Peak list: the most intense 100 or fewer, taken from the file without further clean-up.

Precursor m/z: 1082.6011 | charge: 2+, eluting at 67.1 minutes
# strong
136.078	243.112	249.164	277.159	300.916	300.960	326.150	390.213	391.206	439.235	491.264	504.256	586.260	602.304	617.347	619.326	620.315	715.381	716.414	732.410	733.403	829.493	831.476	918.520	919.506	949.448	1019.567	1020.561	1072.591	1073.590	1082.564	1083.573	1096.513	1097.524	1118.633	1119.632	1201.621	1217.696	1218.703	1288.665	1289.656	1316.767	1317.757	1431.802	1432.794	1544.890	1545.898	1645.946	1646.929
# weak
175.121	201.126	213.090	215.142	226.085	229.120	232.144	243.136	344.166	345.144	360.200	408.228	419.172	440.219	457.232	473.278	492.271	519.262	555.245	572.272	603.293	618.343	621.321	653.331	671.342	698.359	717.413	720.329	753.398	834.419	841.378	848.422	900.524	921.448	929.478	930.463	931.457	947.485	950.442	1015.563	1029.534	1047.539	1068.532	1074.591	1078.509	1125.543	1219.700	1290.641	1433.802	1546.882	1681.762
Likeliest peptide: YINQTIDVVVTSVLQTSAGR
Est. probability: 99%
Precursor mass error: +15.7 ppm; Species: Brochothrix thermosphacta; Order not shown by the fragments: Y1-I2, S17-A18
Matched peaks:
* 1118.63 = y11
* 1217.70 = y12
* 1431.80 = y14
* 1019.57 = y10
* 1218.70 = y12 iso1
* 1119.63 = y11 iso1
* 1432.79 = y14 iso1
* 732.41 = y7
* 249.16 = a2
* 918.52 = y9
* 1316.77 = y13
* 491.26 = y5
* 243.11 = NQ internal
* 136.08 = imm. Y
* 620.32 = b5
* 716.41 = y14++
* 1020.56 = y10 iso1
* 1544.89 = y15
* 1545.90 = y15 iso1
* 619.33 = y6
* 602.30 = b5-H2O
* 1645.95 = y16
* 390.21 = y4
* 277.16 = b2
* 831.48 = y8
* 391.21 = b3
* 733.40 = b6
* 715.38 = b6-H2O
* 919.51 = a8
* 1219.70 = y12 iso2
* 519.26 = b4
* 930.46 = b8-NH3
* 1029.53 = b9-NH3
* 603.29 = b5-NH3
* 1433.80 = y14 iso2
* 175.12 = y1
* 848.42 = b7
* 229.12 = ID internal
* 232.14 = y2
* 947.49 = b8
* 201.13 = VT internal
* 215.14 = TI internal
* 492.27 = y5 iso1
* 929.48 = b8-H2O
* 621.32 = b5 iso1

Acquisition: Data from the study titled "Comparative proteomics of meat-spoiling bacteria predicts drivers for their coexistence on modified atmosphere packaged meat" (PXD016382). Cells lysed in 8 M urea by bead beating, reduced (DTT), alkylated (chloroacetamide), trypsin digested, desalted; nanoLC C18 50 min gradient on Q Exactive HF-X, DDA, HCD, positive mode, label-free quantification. Proteolytic enzyme: trypsin. Acquired on Q Exactive HF-X with HCD.